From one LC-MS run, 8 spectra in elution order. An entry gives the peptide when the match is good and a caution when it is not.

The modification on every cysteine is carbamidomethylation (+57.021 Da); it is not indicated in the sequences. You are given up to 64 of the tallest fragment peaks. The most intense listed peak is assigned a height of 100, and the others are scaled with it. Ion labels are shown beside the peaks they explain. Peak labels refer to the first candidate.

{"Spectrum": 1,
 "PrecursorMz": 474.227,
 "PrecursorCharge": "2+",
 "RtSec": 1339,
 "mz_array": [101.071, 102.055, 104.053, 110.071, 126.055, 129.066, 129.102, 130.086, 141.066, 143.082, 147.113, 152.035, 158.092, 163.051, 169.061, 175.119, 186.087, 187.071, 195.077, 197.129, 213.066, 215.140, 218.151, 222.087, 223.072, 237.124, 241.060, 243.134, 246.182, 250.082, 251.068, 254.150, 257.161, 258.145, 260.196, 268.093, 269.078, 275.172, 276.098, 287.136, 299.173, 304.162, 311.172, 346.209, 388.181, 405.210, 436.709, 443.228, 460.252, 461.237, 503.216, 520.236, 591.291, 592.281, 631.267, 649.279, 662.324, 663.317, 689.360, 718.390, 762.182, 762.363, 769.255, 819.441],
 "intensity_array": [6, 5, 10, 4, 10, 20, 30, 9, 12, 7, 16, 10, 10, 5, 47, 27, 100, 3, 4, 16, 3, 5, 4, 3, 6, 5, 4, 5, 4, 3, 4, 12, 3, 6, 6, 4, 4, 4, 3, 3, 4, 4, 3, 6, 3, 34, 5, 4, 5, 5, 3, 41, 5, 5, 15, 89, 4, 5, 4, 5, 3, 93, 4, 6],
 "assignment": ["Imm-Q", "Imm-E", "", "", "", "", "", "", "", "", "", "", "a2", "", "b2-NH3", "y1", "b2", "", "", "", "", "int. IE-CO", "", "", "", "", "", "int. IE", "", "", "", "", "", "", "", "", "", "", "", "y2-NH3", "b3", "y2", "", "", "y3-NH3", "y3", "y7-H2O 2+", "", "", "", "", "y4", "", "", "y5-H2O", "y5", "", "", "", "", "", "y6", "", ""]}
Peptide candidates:
  GQIEDTER, probable
Matched intensity: 63%

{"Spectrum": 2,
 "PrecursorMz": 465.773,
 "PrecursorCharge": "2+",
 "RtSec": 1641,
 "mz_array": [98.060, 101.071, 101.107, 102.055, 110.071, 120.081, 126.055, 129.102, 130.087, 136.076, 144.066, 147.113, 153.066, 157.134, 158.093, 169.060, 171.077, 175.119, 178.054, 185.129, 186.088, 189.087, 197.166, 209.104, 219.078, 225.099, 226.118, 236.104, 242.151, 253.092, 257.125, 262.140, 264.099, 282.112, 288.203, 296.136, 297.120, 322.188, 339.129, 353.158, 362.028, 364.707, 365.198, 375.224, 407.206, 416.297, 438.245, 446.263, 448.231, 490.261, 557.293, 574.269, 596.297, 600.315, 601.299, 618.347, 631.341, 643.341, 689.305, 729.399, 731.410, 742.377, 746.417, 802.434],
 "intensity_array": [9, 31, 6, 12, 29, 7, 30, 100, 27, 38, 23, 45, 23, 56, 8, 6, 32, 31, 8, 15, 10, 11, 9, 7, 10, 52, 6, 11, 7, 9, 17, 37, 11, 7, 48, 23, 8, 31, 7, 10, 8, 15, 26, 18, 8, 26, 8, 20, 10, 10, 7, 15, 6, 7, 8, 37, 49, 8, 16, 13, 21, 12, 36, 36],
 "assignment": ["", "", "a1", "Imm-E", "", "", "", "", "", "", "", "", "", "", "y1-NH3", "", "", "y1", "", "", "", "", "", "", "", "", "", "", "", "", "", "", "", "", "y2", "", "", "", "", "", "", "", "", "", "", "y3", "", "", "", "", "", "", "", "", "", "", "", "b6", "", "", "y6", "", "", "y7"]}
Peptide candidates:
  KAEGEKIR, likely
  KNLESALR, unlikely
More than one peptide fits the precursor and some of the fragments.

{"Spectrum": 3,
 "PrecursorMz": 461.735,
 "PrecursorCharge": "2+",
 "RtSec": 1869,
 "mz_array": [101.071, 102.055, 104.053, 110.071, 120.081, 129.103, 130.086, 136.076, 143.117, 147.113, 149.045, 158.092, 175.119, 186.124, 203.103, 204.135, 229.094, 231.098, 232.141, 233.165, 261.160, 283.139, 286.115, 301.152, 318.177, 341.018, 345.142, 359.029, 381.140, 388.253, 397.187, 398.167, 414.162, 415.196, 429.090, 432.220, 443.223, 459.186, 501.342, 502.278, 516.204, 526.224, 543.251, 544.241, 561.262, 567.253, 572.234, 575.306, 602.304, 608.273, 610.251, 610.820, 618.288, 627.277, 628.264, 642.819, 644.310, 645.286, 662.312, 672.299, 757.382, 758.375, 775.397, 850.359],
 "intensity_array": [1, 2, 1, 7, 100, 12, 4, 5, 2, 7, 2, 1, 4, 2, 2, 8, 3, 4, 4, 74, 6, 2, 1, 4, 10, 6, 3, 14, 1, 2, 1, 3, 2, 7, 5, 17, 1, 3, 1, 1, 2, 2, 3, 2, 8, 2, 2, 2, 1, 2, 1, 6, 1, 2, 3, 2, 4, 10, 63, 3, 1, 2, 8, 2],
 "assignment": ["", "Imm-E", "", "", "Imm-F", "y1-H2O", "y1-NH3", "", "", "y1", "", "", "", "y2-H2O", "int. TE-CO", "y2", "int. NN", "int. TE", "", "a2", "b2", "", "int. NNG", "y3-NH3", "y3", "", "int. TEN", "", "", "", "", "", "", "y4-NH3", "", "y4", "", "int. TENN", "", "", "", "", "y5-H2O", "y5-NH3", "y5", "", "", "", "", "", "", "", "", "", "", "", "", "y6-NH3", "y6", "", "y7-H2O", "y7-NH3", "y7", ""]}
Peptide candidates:
  FITENNGK, confident
Matched intensity: 78%

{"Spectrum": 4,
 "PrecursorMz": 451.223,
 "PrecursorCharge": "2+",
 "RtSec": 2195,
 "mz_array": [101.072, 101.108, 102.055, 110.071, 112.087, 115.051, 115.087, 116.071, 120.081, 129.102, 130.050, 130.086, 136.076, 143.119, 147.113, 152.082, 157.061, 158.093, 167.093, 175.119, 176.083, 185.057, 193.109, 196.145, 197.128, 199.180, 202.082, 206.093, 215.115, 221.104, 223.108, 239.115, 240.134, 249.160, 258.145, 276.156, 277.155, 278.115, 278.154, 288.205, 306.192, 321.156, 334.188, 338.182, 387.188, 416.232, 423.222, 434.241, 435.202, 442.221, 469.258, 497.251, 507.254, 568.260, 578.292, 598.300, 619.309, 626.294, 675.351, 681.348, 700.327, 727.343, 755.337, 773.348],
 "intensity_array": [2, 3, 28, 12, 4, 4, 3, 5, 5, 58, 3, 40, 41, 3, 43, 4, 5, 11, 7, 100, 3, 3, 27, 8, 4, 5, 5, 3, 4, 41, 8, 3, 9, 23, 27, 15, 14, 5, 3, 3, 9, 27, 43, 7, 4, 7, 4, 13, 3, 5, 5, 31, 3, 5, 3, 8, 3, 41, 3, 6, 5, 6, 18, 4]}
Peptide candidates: no peptide assigned

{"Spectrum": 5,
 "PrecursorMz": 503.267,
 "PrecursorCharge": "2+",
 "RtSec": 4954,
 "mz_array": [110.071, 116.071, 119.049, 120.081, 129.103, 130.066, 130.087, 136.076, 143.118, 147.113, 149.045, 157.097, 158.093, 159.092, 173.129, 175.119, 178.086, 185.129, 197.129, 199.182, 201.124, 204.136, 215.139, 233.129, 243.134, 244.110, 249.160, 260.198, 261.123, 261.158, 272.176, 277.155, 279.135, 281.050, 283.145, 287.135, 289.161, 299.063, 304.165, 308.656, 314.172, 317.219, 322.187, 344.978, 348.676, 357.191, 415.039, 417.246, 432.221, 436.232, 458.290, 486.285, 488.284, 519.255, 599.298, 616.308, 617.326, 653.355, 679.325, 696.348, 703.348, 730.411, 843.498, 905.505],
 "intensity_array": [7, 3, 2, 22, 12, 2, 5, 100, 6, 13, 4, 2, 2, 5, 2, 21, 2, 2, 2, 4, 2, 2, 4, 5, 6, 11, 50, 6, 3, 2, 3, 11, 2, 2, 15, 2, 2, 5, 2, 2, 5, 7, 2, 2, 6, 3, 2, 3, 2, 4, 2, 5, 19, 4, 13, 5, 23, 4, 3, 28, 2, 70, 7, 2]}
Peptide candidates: unidentified
A peptide near this m/z would explain some peaks: YILEALER [z=2] - y1 175.119, b2 277.155, y3 417.246, y4 488.284, y5 617.326, y6 730.411, y7 843.498

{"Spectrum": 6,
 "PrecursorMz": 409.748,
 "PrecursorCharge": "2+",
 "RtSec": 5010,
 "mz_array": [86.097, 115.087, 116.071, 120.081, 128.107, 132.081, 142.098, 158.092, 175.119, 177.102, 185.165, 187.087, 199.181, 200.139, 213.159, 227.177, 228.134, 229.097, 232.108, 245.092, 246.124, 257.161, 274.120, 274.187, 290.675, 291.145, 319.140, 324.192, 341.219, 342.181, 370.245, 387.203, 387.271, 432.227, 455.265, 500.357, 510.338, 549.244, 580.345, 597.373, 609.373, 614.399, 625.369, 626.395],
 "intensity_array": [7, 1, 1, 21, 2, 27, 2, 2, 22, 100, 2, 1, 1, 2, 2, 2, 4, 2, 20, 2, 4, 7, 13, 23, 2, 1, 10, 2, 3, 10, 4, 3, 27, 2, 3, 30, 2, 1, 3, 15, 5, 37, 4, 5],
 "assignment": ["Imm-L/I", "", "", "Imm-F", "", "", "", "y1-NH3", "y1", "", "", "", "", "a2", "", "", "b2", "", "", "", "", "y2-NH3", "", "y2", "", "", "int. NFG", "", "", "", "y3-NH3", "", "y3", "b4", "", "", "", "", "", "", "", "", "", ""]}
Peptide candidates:
  LNFGLVR, possible

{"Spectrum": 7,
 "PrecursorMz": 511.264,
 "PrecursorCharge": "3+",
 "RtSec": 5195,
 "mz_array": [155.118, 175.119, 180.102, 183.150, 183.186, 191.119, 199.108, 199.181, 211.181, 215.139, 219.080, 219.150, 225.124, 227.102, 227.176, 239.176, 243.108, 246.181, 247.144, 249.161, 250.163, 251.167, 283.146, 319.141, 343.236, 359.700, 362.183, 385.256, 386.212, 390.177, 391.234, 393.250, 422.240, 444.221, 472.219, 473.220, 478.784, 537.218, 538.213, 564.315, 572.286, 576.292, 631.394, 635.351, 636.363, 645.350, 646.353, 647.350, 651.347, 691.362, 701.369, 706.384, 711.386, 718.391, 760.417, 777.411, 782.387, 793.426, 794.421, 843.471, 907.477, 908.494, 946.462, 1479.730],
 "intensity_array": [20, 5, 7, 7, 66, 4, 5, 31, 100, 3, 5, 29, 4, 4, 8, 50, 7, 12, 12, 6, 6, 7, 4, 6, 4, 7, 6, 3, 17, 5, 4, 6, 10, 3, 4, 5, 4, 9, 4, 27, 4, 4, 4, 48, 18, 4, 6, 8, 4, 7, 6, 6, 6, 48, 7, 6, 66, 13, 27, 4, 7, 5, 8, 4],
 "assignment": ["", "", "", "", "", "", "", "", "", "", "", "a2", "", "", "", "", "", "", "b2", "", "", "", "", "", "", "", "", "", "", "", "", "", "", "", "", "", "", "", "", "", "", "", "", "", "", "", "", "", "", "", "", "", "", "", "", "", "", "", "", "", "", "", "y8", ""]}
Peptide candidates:
  FVEPLGEALEHYK, unlikely

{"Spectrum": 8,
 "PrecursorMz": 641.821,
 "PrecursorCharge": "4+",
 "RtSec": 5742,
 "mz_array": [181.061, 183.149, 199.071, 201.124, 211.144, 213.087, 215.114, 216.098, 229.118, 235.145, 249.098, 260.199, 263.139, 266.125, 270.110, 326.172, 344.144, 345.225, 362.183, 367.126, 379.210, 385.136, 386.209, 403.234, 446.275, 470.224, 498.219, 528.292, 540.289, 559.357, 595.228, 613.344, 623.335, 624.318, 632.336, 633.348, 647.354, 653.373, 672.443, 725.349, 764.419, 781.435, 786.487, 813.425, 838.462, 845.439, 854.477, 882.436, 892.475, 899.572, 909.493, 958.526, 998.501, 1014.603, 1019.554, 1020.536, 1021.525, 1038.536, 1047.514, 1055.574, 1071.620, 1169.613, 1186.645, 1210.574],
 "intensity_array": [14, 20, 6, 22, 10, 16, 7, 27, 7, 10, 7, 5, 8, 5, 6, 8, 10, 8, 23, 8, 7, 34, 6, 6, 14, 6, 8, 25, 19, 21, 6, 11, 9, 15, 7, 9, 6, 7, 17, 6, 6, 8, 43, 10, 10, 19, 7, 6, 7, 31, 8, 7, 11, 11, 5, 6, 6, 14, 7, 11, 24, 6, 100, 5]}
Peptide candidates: no confident match

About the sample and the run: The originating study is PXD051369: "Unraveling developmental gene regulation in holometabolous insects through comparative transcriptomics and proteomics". Taxonomy: Bombyx mori. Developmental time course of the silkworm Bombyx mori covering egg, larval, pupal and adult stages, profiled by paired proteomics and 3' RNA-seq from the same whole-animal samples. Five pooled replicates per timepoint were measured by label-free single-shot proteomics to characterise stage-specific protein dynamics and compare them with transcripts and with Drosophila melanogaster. Experimental condition: material: whole animal; time: egg, freshly laid (white); stage: egg. Protein cleavage by trypsin. Which instrument and fragmentation? Orbitrap Exploris 480 and HCD.